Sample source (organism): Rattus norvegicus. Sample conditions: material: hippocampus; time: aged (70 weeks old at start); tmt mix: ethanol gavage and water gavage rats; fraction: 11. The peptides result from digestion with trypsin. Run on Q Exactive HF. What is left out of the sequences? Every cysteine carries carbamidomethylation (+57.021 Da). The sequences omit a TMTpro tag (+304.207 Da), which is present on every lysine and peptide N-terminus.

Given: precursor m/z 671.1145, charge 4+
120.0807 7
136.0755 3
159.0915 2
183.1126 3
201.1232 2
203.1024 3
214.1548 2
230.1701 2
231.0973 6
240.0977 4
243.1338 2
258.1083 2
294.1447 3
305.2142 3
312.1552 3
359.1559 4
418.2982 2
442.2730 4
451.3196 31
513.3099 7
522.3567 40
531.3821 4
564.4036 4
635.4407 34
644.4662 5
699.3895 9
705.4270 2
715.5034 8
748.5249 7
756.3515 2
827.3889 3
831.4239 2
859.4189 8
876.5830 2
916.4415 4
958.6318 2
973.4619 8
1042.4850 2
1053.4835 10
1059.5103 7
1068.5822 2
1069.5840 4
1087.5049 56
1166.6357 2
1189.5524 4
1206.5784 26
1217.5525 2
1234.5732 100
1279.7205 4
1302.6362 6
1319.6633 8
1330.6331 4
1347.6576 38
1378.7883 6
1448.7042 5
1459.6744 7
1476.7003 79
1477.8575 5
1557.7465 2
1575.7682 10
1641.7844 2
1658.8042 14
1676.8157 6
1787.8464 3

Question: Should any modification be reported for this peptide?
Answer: None.

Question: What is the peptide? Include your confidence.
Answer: HAWCGGNFLEVTEQILAK (0.99)

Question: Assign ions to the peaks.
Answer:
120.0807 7 imm. F
136.0755 3 ?
159.0915 2 imm. W
183.1126 3 int(VT-H2O)
201.1232 2 int(VT)
203.1024 3 int(TE-CO)
214.1548 2 ?
230.1701 2 ?
231.0973 6 int(TE)
240.0977 4 int(EQ-H2O)
243.1338 2 int(LE)
258.1083 2 int(EQ)
294.1447 3 ?
305.2142 3 whole tag
312.1552 3 ?
359.1559 4 int(TEQ)
418.2982 2 ?
442.2730 4 b(1)
451.3196 31 y(1)
513.3099 7 b(2)
522.3567 40 y(2)
531.3821 4 ?
564.4036 4 ?
635.4407 34 y(3)
644.4662 5 ?
699.3895 9 b(3)
705.4270 2 ?
715.5034 8 ?
748.5249 7 y(4)
756.3515 2 ?
827.3889 3 ?
831.4239 2 a(4)
859.4189 8 b(4)
876.5830 2 y(5)
916.4415 4 b(5)
958.6318 2 ?
973.4619 8 b(6)
1042.4850 2 ?
1053.4835 10 ?
1059.5103 7 a(7)
1068.5822 2 ?
1069.5840 4 ?
1087.5049 56 b(7)
1166.6357 2 ?
1189.5524 4 ?
1206.5784 26 a(8)
1217.5525 2 b(8)-NH3
1234.5732 100 b(8)
1279.7205 4 ?
1302.6362 6 ?
1319.6633 8 a(9)
1330.6331 4 b(9)-NH3
1347.6576 38 b(9)
1378.7883 6 ?
1448.7042 5 a(10)
1459.6744 7 b(10)-NH3
1476.7003 79 b(10)
1477.8575 5 ?
1557.7465 2 b(11)-H2O
1575.7682 10 b(11)
1641.7844 2 ?
1658.8042 14 b(12)-H2O
1676.8157 6 b(12)
1787.8464 3 b(13)-H2O